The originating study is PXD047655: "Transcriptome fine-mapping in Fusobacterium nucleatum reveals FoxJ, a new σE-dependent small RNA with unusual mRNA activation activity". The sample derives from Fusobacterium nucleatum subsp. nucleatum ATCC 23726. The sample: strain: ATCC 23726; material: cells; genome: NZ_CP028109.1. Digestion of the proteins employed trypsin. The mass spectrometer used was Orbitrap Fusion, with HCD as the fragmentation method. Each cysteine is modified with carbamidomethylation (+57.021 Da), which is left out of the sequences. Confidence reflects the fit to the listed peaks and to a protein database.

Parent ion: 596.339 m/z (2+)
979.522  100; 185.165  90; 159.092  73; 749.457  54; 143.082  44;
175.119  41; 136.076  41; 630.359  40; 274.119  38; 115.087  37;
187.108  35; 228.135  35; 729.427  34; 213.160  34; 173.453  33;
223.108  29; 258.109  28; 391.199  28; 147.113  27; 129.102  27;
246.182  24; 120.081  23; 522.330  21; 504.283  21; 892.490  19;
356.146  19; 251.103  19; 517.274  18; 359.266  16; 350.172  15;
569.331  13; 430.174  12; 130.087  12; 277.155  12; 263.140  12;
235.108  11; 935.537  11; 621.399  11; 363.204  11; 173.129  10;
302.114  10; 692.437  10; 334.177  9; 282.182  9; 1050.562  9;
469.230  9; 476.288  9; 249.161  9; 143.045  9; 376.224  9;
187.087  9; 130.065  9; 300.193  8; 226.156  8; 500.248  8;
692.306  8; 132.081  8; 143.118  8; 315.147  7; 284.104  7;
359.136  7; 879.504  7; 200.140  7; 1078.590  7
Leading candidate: LVSYVLNLDR - secure
Chemical formula: C54H90N14O16 | Theoretical neutral mass: 1190.6659 Da | Bonds covered: 7 of 9 | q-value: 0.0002 | Protein's organism: Fusobacterium nucleatum | Stretches of unproven order: N7-D9
Ions assigned:
979.522  100 = y8; 185.165  90 = a2; 159.092  73 = n/a; 749.457  54 = n/a; 143.082  44 = n/a;
175.119  41 = y1; 136.076  41 = Imm-Y; 630.359  40 = y5; 274.119  38 = n/a; 115.087  37 = n/a;
187.108  35 = n/a; 228.135  35 = n/a; 729.427  34 = y6; 213.160  34 = b2; 173.453  33 = n/a;
223.108  29 = n/a; 258.109  28 = n/a; 391.199  28 = n/a; 147.113  27 = n/a; 129.102  27 = n/a;
246.182  24 = n/a; 120.081  23 = n/a; 522.330  21 = n/a; 504.283  21 = n/a; 892.490  19 = y7;
356.146  19 = n/a; 251.103  19 = n/a; 517.274  18 = y4; 359.266  16 = n/a; 350.172  15 = internal VSY;
569.331  13 = n/a; 430.174  12 = n/a; 130.087  12 = n/a; 277.155  12 = n/a; 263.140  12 = n/a;
235.108  11 = n/a; 935.537  11 = n/a; 621.399  11 = n/a; 363.204  11 = n/a; 173.129  10 = n/a;
302.114  10 = n/a; 692.437  10 = n/a; 334.177  9 = n/a; 282.182  9 = b3-H2O; 1050.562  9 = n/a;
469.230  9 = n/a; 476.288  9 = n/a; 249.161  9 = n/a; 143.045  9 = n/a; 376.224  9 = internal YVL;
187.087  9 = n/a; 130.065  9 = n/a; 300.193  8 = b3; 226.156  8 = n/a; 500.248  8 = y4-NH3;
692.306  8 = n/a; 132.081  8 = n/a; 143.118  8 = n/a; 315.147  7 = n/a; 284.104  7 = n/a;
359.136  7 = n/a; 879.504  7 = n/a; 200.140  7 = n/a; 1078.590  7 = y9
Further peaks fit a co-eluting peptide: AADWGAVYIVK (2+), giving b2 143.082, y1 147.113, y2 246.182, b3 258.109, y3 359.266, y4 522.330, y5 621.399, y6 692.437, y7 749.457, y8 935.537, y9 1050.562